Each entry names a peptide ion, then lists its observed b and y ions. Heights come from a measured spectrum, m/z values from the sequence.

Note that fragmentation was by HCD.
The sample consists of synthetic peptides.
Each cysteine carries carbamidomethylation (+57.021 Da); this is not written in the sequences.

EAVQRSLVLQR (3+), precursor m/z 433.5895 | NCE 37
```text
x=175.119 y=60 y1
x=201.087 y=7 b2
x=208.634 y=2 y3++
x=258.169 y=1 y4++
x=303.178 y=33 y2
x=416.262 y=100 y3
x=436.277 y=22 y7++
x=500.307 y=55 y8++
x=515.330 y=74 y4
x=549.841 y=47 y9++
x=585.359 y=23 y10++
x=628.414 y=12 y5
x=671.347 y=2 b6
x=715.446 y=23 y6
x=784.431 y=1 b7
```

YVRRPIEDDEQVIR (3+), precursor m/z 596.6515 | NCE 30
```text
x=175.119 y=52 y1
x=263.139 y=12 b2
x=288.174 y=10 b4++
x=288.203 y=10 y2
x=387.271 y=10 y3
x=457.764 y=16 b7++
x=515.277 y=93 b8++
x=572.791 y=100 b9++
x=607.307 y=7 y10++
x=637.312 y=30 b10++
x=644.373 y=50 y5
x=685.357 y=9 y11++
x=701.341 y=47 b11++
x=750.876 y=56 b12++
x=759.400 y=44 y6
x=807.418 y=38 b13++
x=874.427 y=21 y7
x=1003.469 y=10 y8
x=1213.606 y=9 y10
```

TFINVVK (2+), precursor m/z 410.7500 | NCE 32
```text
x=147.113 y=21 y1
x=246.181 y=38 y2
x=249.123 y=29 b2
x=345.250 y=15 y3
x=360.226 y=2 y6++
x=362.207 y=2 b3
x=459.293 y=38 y4
x=476.250 y=2 b4
x=572.377 y=100 y5
x=575.319 y=1 b5
x=719.445 y=21 y6
```

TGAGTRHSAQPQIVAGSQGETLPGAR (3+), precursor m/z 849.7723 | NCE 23
```text
x=175.119 y=5 y1
x=230.114 y=2 b3
x=303.178 y=3 y3
x=400.230 y=49 y4
x=484.239 y=7 b10++
x=513.314 y=7 y5
x=572.291 y=6 y12++
x=596.794 y=45 b12++
x=614.362 y=11 y6
x=621.826 y=7 y13++
x=653.337 y=81 b13++
x=702.871 y=100 b14++
x=738.389 y=86 b15++
x=743.405 y=10 y7
x=766.900 y=27 b16++
x=790.923 y=40 y16++
x=800.426 y=36 y8
x=810.416 y=15 b17++
x=874.445 y=31 b18++
x=902.956 y=8 b19++
x=928.485 y=12 y9
x=967.470 y=45 b10
x=967.477 y=45 b20++
x=1015.517 y=14 y10
x=1018.001 y=6 b21++
x=1072.538 y=55 y11
x=1074.543 y=29 b22++
x=1143.575 y=46 y12
x=1242.644 y=23 y13
x=1305.666 y=4 b13
x=1355.728 y=4 y14
x=1404.734 y=3 b14
```

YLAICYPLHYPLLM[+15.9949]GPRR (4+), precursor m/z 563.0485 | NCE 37
```text
x=175.119 y=59 y1
x=277.155 y=44 b2
x=348.192 y=22 b3
x=419.229 y=9 y10+++
x=478.279 y=35 y8++
x=489.275 y=18 y12+++
x=543.629 y=8 y13+++
x=559.811 y=24 y9++
x=628.340 y=33 y10++
x=684.882 y=16 y11++
x=733.408 y=100 y12++
x=814.940 y=23 y13++
x=894.955 y=26 y14++
x=955.551 y=10 y8
```

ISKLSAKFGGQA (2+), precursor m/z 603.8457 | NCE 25
```text
x=329.218 y=25 b3
x=442.302 y=31 b4
x=503.788 y=82 y10++
x=547.304 y=56 y11++
x=559.322 y=50 b11++
x=607.320 y=20 y6
x=678.357 y=25 y7
x=765.389 y=100 y8
x=878.473 y=54 y9
```

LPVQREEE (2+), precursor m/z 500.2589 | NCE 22
```text
x=148.060 y=4 y1
x=211.144 y=9 b2
x=277.103 y=1 y2
x=310.213 y=4 b3
x=362.211 y=1 b6++
x=395.190 y=7 y6++
x=426.732 y=10 b7++
x=438.271 y=2 b4
x=443.717 y=100 y7++
x=562.247 y=4 y4
x=594.372 y=1 b5
x=690.305 y=10 y5
x=723.415 y=2 b6
x=789.374 y=22 y6
x=852.457 y=3 b7
x=886.427 y=19 y7
```

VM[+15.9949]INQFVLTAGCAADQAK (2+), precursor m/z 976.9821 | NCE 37
```text
x=147.113 y=16 y1
x=218.150 y=9 y2
x=247.111 y=100 b2
x=346.208 y=28 y3
x=360.195 y=19 b3
x=461.235 y=32 y4
x=474.238 y=14 b4
x=532.273 y=23 y5
x=603.310 y=29 y6
x=763.340 y=10 y7
x=820.362 y=54 y8
x=891.399 y=32 y9
x=992.447 y=45 y10
x=1105.531 y=43 y11
x=1204.599 y=23 y12
x=1351.667 y=10 y13
```

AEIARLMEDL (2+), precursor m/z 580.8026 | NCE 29
```text
x=132.102 y=37 y1
x=201.087 y=70 b2
x=247.129 y=48 y2
x=314.171 y=10 b3
x=327.700 y=1 b6++
x=376.171 y=5 y3
x=385.208 y=2 b4
x=457.742 y=2 b8++
x=480.763 y=6 y8++
x=507.212 y=4 y4
x=515.255 y=5 b9++
x=541.309 y=17 b5
x=620.296 y=2 y5
x=654.393 y=18 b6
x=776.397 y=18 y6
x=785.434 y=46 b7
x=847.434 y=71 y7
x=914.476 y=67 b8
x=960.518 y=100 y8
x=1029.503 y=65 b9
x=1089.561 y=4 y9
```

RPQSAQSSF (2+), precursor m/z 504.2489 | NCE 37
```text
x=166.086 y=100 y1
x=235.130 y=2 b4++
x=253.118 y=40 y2
x=254.161 y=16 b2
x=270.648 y=4 b5++
x=334.677 y=5 b6++
x=340.150 y=2 y3
x=378.193 y=5 b7++
x=382.220 y=12 b3
x=469.252 y=21 b4
x=540.289 y=72 b5
x=668.347 y=70 b6
x=755.379 y=41 b7
x=842.411 y=32 b8
```